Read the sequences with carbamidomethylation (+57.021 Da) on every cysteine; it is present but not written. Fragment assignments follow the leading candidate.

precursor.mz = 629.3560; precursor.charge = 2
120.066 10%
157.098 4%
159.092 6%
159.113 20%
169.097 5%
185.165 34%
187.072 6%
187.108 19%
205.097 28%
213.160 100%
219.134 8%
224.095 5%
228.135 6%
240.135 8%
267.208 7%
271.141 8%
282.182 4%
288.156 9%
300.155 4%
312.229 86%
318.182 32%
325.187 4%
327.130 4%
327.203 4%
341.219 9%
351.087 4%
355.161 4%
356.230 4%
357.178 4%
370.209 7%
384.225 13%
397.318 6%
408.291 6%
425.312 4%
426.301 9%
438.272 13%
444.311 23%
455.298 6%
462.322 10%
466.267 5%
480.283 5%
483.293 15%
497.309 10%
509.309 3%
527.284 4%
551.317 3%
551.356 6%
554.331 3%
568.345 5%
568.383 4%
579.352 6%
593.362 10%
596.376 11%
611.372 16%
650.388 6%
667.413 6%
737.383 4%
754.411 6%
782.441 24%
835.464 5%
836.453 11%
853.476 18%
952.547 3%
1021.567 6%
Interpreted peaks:
120.066  y1 +T
219.134  y2 +V
157.098  b2 +VG
370.209  b4 +VN
483.293  b5 +L
596.376  b6 +L
667.413  b7 +A
782.441  b8 +D
853.476  b9 +A
952.547  b10 +V
288.156  y3-H2O
466.267  b5-NH3
579.352  b6-NH3
650.388  b7-NH3
835.464  b9-H2O
836.453  b9-NH3
1021.567  b11-H2O
455.298  a5
568.383  a6
271.141  int. GVN
300.155  int. LAD
327.203  int. VNL
341.219  int. NLL
357.178  int. ADAV
384.225  int. GVNL
Putative peptide: VGVNLLADAVSVT
Probability: 0.99
Theoretical neutral mass: 1256.6976 Da
Mass error: -0.1 ppm
Protein: Chaperonin homolog Hsp-60, mitochondrial (hsp-60, P50140)
Peptide ends: one end was not made by the enzyme
Residues the ladder does not order: V1-G2, V3-N4

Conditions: The biological source of the sample is Caenorhabditis elegans. Sample details: strain: syp-4::ha(ie29); gfp::cosa-1(meIs8); genotype: HA-tagged SYP-4, GFP-tagged COSA-1; material: meiotic nuclei from germline; time: young adult (48 hours after L1); medium: peptone-enriched nematode growth medium with E. coli OP50; treatment: bait: anti-HA antibody (SYP-4::HA); extract: anti-HA immunoprecipitation, in-gel digestion. The sample was digested using chymotrypsin.